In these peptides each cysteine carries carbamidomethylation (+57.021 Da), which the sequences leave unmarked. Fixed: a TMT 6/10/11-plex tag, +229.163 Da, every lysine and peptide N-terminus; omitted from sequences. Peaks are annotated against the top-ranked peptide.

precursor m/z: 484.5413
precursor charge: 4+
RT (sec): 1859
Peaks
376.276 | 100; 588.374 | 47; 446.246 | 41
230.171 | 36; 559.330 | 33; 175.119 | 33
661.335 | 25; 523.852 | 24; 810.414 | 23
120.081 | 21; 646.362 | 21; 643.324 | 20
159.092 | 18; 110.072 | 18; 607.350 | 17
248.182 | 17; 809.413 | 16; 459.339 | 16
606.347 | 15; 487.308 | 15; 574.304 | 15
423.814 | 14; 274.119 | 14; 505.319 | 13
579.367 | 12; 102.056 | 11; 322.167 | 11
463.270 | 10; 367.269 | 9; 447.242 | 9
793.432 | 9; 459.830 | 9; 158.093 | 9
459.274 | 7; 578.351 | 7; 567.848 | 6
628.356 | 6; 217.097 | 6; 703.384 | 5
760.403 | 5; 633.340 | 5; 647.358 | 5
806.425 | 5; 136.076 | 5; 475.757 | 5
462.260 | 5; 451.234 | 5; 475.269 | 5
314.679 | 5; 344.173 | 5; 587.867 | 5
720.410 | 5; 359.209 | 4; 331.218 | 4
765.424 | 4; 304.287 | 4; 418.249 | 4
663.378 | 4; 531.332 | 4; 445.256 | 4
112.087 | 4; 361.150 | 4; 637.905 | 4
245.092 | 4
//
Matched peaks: y1 at 376.28, y2++ at 367.27, y3++ at 423.81, y5++ at 523.85, y6++ at 588.37, y7++ at 637.91, b1 at 359.21, b2 at 446.25, b3 at 574.30, b4 at 661.34, b5 at 760.40, y6-H2O++ at 579.37, b4-H2O at 643.32, a1 at 331.22, a2 at 418.25, a4 at 633.34, E immonium at 102.06, tag ion at 230.17
Possible identities:
1. ESQSVEEALKK: confident, 99%
Mods: only the fixed ones
Chemical formula: C76[13C]12H150N17[15N]3O27
Precursor mass error: +3.5 ppm
Explained intensity: 45%
Bond coverage: 9 of 10
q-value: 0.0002

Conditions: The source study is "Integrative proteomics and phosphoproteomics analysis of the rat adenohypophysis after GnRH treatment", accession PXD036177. The origin of the sample is Rattus norvegicus. The sample: material: adenohypophysis; multiplexed conditions: negative control and GnRH (gonadorelin) treated. Digestion enzyme: trypsin. Acquisition details: instrument Q Exactive HF, fragmentation HCD.